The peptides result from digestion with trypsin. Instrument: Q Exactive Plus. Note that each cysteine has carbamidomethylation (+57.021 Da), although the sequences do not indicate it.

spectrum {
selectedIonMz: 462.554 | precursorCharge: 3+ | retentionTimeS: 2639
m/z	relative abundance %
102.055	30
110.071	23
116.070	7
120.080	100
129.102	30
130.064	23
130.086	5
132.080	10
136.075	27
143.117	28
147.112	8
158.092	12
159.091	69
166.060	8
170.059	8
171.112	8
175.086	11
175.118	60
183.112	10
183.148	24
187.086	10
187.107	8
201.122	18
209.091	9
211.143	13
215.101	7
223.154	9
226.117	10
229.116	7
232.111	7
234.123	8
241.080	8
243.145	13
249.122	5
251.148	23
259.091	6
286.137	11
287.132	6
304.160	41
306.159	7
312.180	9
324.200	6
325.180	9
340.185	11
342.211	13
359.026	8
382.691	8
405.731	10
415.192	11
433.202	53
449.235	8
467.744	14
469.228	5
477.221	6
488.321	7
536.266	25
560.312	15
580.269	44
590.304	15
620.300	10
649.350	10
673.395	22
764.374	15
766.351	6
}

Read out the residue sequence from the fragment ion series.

The precursor at m/z 462.554, charge 3+, has a neutral mass of 1384.640 Da.

y series (read from the C-terminus; start 19.018, water plus a proton):
y1 175.118: +156.100 = R
y2 304.160: +129.042 = E
y3 433.202: +129.042 = E
y4 580.269: +147.067 = F
y5 766.351: +186.082 = W
Intact peptide (MH+) less the final y ion: 619.30 = an unread stretch

b series from the N-terminal end, starting value H+ (1.007):
b2 243.145: +242.138 = a gap, perhaps E + L/I, or K + N
b3 342.211: +99.066 = V
b5 620.300: +278.089 = a gap, perhaps D + Y, or F + M, or M + M(+15.99)

These steps get as far as <242.138>V<278.089>WFEER, leaving the gaps open.

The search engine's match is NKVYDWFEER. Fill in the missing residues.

242.138 Da is NK, whose residues add up to 242.138.
278.089 Da is YD, whose residues add up to 278.090.
Total: 1384.641 Da calculated, 1384.640 Da from the precursor.

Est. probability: 0.99
Peak identities: 175.118 is y1, 304.160 is y2, 433.202 is y3, 580.269 is y4, 766.351 is y5, 243.145 is b2, 342.211 is b3, 620.300 is b5, 158.092 is y1-NH3, 287.132 is y2-NH3, 415.192 is y3-H2O, 226.117 is b2-NH3, 324.200 is b3-H2O, 241.080 is int. EE-H2O, 259.091 is int. EE, 102.055 is imm. E, 120.080 is imm. F, 136.075 is imm. Y, 159.091 is imm. W